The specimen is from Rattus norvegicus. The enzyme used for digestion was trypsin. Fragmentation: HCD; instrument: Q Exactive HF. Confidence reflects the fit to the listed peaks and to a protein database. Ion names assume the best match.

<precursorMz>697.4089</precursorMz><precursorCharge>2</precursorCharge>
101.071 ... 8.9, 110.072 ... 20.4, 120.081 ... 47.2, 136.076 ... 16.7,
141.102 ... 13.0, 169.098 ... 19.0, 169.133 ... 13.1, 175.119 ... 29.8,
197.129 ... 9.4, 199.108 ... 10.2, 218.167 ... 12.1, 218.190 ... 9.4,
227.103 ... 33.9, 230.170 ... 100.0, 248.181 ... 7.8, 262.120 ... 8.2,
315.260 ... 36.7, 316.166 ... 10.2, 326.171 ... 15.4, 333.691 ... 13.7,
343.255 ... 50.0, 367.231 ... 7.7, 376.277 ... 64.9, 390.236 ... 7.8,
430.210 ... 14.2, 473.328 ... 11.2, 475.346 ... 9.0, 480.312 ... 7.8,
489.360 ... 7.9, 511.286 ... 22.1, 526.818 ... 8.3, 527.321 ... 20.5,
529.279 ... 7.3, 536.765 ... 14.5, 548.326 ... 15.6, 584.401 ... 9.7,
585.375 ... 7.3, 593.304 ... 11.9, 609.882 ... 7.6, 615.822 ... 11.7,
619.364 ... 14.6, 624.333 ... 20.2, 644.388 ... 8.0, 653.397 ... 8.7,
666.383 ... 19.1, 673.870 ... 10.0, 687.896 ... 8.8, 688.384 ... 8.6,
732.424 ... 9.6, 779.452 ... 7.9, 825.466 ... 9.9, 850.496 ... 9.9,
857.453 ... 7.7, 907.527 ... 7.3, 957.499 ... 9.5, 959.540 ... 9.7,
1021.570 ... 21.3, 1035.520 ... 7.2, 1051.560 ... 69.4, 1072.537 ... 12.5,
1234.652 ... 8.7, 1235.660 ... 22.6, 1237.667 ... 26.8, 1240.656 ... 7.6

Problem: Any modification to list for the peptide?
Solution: Yes, the following: a TMT 6/10/11-plex tag on the N-terminus.

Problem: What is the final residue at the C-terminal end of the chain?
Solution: The residue is arginine (R).

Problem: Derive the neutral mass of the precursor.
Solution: Neutral mass: 1392.803 Da; formula: (m/z − 1.00728) × 2.

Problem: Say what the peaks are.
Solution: imm(F) = 120.081, imm(Y) = 136.076, y1 = 175.119, whole tag = 230.170, a1 = 315.260, b1 = 343.255, y6 = 825.466, b6 = 959.540, y8 = 1051.560

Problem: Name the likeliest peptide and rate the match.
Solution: [TMT6plex]-IPEYLNFIR
Reliability: 99%